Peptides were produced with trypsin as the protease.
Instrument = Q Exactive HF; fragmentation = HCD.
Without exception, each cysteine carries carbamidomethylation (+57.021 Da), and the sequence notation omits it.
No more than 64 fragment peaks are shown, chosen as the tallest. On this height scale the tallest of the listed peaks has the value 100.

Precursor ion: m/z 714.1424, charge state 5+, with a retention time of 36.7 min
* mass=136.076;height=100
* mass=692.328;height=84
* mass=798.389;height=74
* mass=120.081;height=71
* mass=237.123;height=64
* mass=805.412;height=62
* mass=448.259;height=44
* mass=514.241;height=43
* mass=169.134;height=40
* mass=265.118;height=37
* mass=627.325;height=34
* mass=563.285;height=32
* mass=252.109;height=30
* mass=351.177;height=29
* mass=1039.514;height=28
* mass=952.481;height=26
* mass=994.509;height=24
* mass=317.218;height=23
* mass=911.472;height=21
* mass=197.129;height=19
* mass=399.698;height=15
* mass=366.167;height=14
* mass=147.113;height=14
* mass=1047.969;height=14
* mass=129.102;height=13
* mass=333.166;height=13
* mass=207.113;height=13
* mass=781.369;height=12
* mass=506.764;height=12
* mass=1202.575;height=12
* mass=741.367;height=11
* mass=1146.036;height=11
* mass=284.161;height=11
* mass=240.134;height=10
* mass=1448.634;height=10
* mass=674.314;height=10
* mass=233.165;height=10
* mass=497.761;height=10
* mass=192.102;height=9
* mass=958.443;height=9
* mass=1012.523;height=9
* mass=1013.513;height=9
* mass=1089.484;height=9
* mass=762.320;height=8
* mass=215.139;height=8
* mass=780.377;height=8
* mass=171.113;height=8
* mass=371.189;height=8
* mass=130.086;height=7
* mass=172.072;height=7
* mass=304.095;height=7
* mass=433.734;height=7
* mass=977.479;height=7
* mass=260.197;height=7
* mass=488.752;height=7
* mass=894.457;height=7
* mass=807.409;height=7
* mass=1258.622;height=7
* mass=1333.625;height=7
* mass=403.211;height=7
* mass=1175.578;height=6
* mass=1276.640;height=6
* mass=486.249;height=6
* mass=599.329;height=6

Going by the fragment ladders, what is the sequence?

With m/z 714.1424 and charge 5+, the precursor has a neutral mass of 3565.676 Da.

The y series is read from the C-terminus and starts from water plus a proton (19.018):
y1 147.113: +128.095 = K
y2 260.197: +113.084 = L/I
y3 317.218: +57.021 = G
y4 448.259: +131.041 = M
y5 563.285: +115.026 = D
y6 692.328: +129.043 = E
y7 805.412: +113.084 = L/I
y8 952.481: +147.069 = F
y9 1039.514: +87.033 = S
y10 1202.575: +163.061 = Y
y11 1333.625: +131.050 = M
y12 1448.634: +115.009 = D
What remains between the final y ion and the whole peptide (MH+)? 2118.05 = a gap that this step does not resolve

b ions: N-terminus first, starting mass one proton (1.007):
b2 252.109: +251.102 = a gap that could be H + N
b3 351.177: +99.068 = V
b4 514.241: +163.064 = Y
b5 627.325: +113.084 = L/I
b6 741.367: +114.042 = N
b7 798.389: +57.022 = G
b8 911.472: +113.083 = L/I
b9 1012.523: +101.051 = T
b10 1175.578: +163.055 = Y
b11 1276.640: +101.062 = T

From b 1276.640, y 1448.634 and the neutral mass: 842.42 = a gap that this step does not resolve

Result: <gap 251.102>VYLNGLTYT<gap 842.42>DMYSFLEDMGLK, incomplete where a mass is shown. L stands for leucine or isoleucine, which have the same mass.

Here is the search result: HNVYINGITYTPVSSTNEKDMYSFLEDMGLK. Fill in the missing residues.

- HN: calculated 251.102, observed 251.102
- PVSSTNEK: calculated 842.413, observed 842.42
Whole peptide: calculated 3565.675 Da, measured 3565.676.

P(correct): 99%
Peak labels: {"y1": 147.113, "y2": 260.197, "y3": 317.218, "y4": 448.259, "y5": 563.285, "y6": 692.328, "y7": 805.412, "y7 2+": 403.211, "y8": 952.481, "y9": 1039.514, "y10": 1202.575, "y11": 1333.625, "y12": 1448.634, "y18 2+": 1047.969, "y20 2+": 1146.036, "b2": 252.109, "b3": 351.177, "b4": 514.241, "b5": 627.325, "b6": 741.367, "b6 2+": 371.189, "b7": 798.389, "b7 2+": 399.698, "b8": 911.472, "b9": 1012.523, "b9 2+": 506.764, "b10": 1175.578, "b11": 1276.640, "y1-H2O": 129.102, "y1-NH3": 130.086, "y6-H2O": 674.314, "b3-H2O": 333.166, "b7-H2O": 780.377, "b7-NH3": 781.369, "b9-H2O": 994.509, "b9-H2O 2+": 497.761, "b11-H2O": 1258.622, "a4": 486.249, "a5": 599.329, "internal PV-CO": 169.134, "internal GI": 171.113, "internal NG": 172.072, "internal PV": 197.129, "internal IT": 215.139, "internal TY-CO": 237.123, "internal TY": 265.118, "internal PVS": 284.161, "internal DMG": 304.095, "internal TYT": 366.167, "imm(F)": 120.081, "imm(Y)": 136.076}